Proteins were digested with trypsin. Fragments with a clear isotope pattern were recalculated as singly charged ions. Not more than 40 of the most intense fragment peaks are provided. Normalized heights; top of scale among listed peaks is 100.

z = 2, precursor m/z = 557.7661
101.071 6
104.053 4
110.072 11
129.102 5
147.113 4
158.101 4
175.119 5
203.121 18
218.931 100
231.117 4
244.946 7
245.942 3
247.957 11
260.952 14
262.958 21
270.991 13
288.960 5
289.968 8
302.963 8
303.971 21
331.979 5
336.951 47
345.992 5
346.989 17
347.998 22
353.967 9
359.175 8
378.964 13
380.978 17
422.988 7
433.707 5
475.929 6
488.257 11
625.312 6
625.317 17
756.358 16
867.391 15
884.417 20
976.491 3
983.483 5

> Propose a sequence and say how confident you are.
MVQMHANQR
P(correct): 99%

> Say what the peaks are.
884.417 -> y7, 203.121 -> a2, 625.317 -> y5, 756.358 -> y6, 867.391 -> y7-NH3, 110.072 -> imm. H, 488.257 -> y4, 359.175 -> b3, 101.071 -> imm. Q, 983.483 -> y8, 175.119 -> y1, 231.117 -> b2, 104.053 -> imm. M

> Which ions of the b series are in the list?
b2 and b3.

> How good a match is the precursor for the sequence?
Error +0.4 ppm vs. calculated m/z 557.7659.

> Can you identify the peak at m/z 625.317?
The signal at m/z 625.317 is annotated y5: the last 5 residues (HANQR), charge 1+.

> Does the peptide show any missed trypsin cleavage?
None were missed.